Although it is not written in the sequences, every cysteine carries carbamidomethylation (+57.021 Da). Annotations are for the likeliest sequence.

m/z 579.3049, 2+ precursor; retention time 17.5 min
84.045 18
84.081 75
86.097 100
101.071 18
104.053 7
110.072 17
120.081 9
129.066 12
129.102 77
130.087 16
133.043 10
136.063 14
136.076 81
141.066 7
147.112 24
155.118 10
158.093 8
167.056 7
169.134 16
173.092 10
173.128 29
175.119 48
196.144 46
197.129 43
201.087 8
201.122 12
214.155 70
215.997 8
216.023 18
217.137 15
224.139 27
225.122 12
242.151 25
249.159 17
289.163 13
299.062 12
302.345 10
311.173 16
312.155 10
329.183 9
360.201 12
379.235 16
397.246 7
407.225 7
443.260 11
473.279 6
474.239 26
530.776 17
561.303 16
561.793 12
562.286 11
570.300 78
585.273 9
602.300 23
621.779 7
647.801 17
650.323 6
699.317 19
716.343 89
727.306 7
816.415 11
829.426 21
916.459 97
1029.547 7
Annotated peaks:
| m/z | ion |
|---|---|
| 84.045 | imm. Q-NH3 |
| 86.097 | imm. L/I |
| 101.071 | a1 |
| 158.093 | y1-NH3 |
| 173.128 | internal LS-CO |
| 175.119 | y1 |
| 201.122 | internal LS |
| 214.155 | a2 |
| 224.139 | b2-H2O |
| 225.122 | b2-NH3 |
| 242.151 | b2 |
| 289.163 | y2 |
| 311.173 | b3-H2O |
| 312.155 | b3-NH3 |
| 329.183 | b3 |
| 360.201 | y3 |
| 474.239 | y4 |
| 570.300 | p-H2O^2 |
| 585.273 | y5-NH3 |
| 602.300 | y5 |
| 699.317 | y6-NH3 |
| 716.343 | y6 |
| 829.426 | y7 |
| 916.459 | y8 |
| 1029.547 | y9 |
Match: QLSINQNANR
Confidence in the match: 99%
Chemical formula: C46H80N18O17
Calculated mass: 1156.5949 Da
Matched intensity: 53%
Taxon: Giardia duodenalis
Residues whose order the peaks leave open: none

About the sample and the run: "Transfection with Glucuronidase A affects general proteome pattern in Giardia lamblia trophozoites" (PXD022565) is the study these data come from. Organism of origin: Giardia duodenalis assemblage B. Digested with trypsin. The instrument was Q Exactive HF, and the fragmentation method was HCD.